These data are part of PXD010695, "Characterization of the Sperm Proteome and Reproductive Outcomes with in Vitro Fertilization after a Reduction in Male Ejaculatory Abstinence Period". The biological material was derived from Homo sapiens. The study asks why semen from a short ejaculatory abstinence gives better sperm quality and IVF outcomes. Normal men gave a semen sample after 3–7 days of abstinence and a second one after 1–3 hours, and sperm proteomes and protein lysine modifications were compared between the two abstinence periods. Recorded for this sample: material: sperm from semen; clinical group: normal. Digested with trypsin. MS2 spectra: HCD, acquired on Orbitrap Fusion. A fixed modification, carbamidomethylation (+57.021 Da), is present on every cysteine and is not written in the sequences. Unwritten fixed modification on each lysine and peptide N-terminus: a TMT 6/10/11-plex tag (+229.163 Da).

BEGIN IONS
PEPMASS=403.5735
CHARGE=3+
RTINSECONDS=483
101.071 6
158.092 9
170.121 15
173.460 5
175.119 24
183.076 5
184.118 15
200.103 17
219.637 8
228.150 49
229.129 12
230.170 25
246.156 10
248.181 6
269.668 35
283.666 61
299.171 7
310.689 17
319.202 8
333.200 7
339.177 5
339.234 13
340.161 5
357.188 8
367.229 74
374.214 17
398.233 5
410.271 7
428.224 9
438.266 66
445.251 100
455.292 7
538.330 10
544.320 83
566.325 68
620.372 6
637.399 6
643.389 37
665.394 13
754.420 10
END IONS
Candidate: HAQVVAQAR
Confidence: high
Mods: only the fixed ones
Formula: C49[13C]4H90N17[15N]O14
Precursor mass error: -0.1 ppm
Share of listed intensity explained: 81%
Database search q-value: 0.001
From protein: Phosphoglycerate kinase 2 (PGK2, P07205)
Neutral mass: 1207.699 Da
Annotated peaks:
175.119  y1+
246.156  y2+
374.214  y3+
445.251  y4+
544.320  y5+
643.389  y6+
367.229  b1+
184.118  b1++
438.266  b2+
219.637  b2++
566.325  b3+
283.666  b3++
665.394  b4+
333.200  b4++
158.092  y1-NH3+
229.129  y2-NH3+
357.188  y3-NH3+
428.224  y4-NH3+
754.420  y7-NH3+
339.234  a1+
410.271  a2+
538.330  a3+
637.399  a4+
200.103  int AQ
299.171  int AQV
101.071  imm Q
230.170  whole tag